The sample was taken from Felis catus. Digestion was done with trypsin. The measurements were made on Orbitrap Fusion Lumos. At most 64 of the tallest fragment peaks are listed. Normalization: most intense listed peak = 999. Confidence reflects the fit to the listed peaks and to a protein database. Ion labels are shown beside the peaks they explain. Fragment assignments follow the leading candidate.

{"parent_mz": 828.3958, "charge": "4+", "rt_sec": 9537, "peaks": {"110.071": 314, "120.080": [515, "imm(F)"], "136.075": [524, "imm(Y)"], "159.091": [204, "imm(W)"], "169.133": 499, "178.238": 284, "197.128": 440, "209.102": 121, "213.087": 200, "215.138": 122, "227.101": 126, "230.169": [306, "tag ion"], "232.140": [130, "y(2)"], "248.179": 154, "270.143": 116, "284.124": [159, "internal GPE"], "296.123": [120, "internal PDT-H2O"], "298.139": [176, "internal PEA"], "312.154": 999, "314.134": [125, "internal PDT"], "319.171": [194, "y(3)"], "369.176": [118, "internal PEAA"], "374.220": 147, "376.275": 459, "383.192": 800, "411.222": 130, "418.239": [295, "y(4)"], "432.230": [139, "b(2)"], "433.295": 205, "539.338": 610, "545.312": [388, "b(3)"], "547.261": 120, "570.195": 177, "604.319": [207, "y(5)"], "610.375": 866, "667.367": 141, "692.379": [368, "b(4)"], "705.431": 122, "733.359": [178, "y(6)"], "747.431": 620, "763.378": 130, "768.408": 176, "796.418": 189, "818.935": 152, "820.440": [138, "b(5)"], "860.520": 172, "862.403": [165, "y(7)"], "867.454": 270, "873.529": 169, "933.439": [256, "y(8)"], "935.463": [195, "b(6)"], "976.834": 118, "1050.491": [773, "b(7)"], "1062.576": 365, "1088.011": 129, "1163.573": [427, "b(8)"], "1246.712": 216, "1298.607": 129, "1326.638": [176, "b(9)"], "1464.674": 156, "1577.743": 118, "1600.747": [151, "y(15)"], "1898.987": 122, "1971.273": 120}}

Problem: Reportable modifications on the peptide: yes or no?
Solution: Yes, this peptide carries a TMT 6/10/11-plex tag on the N-terminus.

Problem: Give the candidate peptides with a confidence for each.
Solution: (+229.16)-SDLFQDDLYPDTAGPEAALEAEEWVSGR
Est. probability: 0.99

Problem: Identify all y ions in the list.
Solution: y2, y3, y4, y5, y6, y7, y8 and y15.